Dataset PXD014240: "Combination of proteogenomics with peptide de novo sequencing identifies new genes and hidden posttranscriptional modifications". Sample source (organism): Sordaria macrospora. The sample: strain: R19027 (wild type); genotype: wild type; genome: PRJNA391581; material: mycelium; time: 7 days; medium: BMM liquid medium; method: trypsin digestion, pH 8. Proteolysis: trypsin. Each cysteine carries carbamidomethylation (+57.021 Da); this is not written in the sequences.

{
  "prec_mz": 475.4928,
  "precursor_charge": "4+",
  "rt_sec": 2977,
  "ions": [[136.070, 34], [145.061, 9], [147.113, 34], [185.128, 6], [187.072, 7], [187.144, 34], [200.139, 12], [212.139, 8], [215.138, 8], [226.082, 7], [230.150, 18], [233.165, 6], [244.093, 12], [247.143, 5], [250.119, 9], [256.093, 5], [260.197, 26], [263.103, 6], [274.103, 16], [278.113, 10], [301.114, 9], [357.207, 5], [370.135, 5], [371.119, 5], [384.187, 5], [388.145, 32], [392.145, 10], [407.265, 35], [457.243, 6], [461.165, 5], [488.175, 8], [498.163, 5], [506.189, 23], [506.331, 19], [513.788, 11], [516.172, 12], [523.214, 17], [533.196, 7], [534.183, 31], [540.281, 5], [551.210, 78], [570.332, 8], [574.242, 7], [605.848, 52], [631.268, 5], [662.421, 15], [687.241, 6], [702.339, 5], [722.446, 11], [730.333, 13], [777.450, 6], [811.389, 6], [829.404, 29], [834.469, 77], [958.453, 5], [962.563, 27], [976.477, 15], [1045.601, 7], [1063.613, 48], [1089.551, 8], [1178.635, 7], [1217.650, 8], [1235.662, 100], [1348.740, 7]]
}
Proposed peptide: SGENYIGDTKGDGVVFLK, 99%
Matched intensity: 66%; Cleavages seen: 15 of 17; Organism: Sordaria macrospora; Observed mass: 1897.942 Da; Residues the ladder does not order: S1-G2, G13-V14
Peak identities:
ion	m/z
b2	145.061
y1	147.113
int GE	187.072
int TK-H2O	212.139
int EN-H2O	226.082
int TK	230.150
int EN	244.093
int VF	247.143
int NY-CO	250.119
b3-H2O	256.093
y2	260.197
b3	274.103
int NY	278.113
int GEN	301.114
b4-H2O	370.135
b4-NH3	371.119
b4	388.145
y3	407.265
y4	506.331
a5	523.214
b5-H2O	533.196
b5-NH3	534.183
b5	551.210
y6	662.421
y7	777.450
y8	834.469
y9	962.563
y10-H2O	1045.601
y10	1063.613
y11	1178.635
y12-H2O	1217.650
y12	1235.662
y13	1348.740